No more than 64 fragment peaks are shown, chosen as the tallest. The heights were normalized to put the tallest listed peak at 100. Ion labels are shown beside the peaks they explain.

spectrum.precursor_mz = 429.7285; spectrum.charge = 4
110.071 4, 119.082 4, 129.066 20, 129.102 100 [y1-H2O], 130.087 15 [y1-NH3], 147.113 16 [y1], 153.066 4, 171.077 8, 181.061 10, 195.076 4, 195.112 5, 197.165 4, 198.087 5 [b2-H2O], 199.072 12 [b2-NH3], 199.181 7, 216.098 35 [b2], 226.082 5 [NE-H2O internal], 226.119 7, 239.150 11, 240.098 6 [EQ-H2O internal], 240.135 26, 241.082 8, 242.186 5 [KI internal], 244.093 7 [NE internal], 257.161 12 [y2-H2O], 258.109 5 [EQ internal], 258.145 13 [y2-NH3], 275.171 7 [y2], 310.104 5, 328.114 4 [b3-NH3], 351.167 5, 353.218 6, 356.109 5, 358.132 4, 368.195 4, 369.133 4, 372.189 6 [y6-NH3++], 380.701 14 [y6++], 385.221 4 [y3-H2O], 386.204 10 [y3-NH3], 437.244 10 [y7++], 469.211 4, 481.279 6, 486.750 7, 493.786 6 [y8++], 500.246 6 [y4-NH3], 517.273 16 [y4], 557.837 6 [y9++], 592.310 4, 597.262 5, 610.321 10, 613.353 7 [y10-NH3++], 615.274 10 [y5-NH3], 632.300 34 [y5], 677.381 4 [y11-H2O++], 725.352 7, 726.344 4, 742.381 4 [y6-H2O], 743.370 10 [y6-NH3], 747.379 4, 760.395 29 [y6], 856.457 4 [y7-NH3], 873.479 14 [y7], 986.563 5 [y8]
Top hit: TNEEQKIIKDNQQK, 99%
Mods: none
Error: -0.0 ppm
Explained intensity: 68%
Bond coverage: 9 of 13
Measured neutral mass: 1714.885 Da
Order not shown by the fragments: T1-N2, E3-Q5, N11-Q12

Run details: The sample: run type: standard. Fragmentation technique: HCD. The peptides are synthetic standards.